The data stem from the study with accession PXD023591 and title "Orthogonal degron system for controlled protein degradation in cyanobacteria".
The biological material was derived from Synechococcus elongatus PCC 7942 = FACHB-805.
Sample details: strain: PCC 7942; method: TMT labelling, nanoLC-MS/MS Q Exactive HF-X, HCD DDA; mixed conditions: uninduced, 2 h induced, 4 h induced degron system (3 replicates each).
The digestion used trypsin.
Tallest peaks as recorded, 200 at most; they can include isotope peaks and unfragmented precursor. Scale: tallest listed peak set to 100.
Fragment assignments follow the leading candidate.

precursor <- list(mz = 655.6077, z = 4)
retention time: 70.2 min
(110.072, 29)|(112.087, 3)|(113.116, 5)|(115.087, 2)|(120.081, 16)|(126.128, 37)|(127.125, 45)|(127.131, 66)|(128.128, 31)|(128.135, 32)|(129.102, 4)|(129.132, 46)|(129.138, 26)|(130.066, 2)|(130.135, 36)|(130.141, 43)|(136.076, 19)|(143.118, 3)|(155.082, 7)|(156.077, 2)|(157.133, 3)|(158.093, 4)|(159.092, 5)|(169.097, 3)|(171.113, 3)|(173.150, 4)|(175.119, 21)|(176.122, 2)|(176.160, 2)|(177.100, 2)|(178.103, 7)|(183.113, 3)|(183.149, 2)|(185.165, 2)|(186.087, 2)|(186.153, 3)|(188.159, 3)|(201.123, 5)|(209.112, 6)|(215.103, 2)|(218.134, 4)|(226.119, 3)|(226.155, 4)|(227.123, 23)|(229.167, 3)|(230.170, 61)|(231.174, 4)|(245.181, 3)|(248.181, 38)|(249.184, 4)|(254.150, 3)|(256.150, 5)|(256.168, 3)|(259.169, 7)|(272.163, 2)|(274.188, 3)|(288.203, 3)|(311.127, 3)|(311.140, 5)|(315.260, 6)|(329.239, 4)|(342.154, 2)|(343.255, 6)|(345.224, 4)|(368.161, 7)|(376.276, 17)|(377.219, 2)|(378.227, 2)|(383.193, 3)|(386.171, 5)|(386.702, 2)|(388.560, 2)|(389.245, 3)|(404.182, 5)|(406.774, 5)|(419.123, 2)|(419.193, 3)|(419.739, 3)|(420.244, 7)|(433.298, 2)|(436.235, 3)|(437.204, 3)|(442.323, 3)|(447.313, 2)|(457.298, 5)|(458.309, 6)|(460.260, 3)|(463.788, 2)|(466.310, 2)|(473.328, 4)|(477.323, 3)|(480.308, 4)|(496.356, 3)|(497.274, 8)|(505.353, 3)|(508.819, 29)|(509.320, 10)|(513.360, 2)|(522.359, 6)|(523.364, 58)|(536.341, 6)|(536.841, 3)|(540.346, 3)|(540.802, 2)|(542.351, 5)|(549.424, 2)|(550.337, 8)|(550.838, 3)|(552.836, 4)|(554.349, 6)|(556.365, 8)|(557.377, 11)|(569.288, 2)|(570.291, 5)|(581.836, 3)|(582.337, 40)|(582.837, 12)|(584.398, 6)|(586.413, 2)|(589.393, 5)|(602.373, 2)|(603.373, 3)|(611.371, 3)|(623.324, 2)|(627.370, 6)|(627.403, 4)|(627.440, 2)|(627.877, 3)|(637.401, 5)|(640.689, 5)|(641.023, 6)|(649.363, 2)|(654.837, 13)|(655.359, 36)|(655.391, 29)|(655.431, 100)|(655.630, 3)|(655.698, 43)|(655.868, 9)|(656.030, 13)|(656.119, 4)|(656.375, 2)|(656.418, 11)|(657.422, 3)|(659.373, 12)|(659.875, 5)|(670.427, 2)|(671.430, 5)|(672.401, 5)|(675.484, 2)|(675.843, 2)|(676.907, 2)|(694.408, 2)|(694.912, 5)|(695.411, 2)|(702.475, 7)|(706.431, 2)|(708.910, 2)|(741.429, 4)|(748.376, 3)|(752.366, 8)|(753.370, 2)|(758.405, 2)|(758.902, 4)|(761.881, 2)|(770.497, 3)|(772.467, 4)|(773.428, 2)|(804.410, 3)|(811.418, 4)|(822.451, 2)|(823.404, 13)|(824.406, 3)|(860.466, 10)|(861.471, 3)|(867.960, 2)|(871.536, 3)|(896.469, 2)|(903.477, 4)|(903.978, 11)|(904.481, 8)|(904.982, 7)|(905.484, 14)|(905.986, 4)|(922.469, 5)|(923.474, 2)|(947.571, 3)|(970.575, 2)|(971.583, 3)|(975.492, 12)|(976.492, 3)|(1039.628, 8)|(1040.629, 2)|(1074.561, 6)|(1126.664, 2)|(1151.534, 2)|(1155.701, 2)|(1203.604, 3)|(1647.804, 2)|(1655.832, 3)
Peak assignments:
y1 +R: 175.119
y2 +V: 274.188
y3 +A: 345.224
y4 +L: 458.309
y5 +V: 557.377
y6 +D: 672.401
y8 +GM: 860.466
y9 +D: 975.492
y10 +V: 1074.561
y11 +E: 1203.604
b4++: 406.774
b5++ +F: 480.308
b6++ +G: 508.819
b7++ +M[Oxidation]: 582.337
b9++ +PG: 659.373
b10++ +V: 708.910
b11++ +E: 773.428
y1-NH3: 158.093
y5-NH3: 540.346
int GPA: 226.119
int PGV: 254.150
int PGVE: 383.193
int DGMD: 419.123
Imm-R-NH3: 112.087
Imm-F: 120.081
whole tag: 230.170
reporter: 126.128
reporter: 127.125
reporter: 127.131
reporter: 128.128
reporter: 128.135
reporter: 129.132
reporter: 129.138
reporter: 130.135
reporter: 130.141
y1 iso1: 176.122
whole tag iso1: 231.174
b6++ iso1: 509.320
b7++ iso1: 582.837
b9++ iso1: 659.875
y8 iso1: 861.471
y9 iso1: 976.492
Rank 1: [TMT6plex]-K[TMT6plex]GPAFGM[Oxidation]PGVEVDGMDVLAVR
Estimated confidence: 0.99
Close rivals: none
Molecular formula: C110[13C]8H193N27[15N]2O33S2; Theoretical neutral mass: 2618.3966 Da; Precursor mass error: +1.9 ppm; Intensity explained: 41%; Cleavages seen: 15 of 20; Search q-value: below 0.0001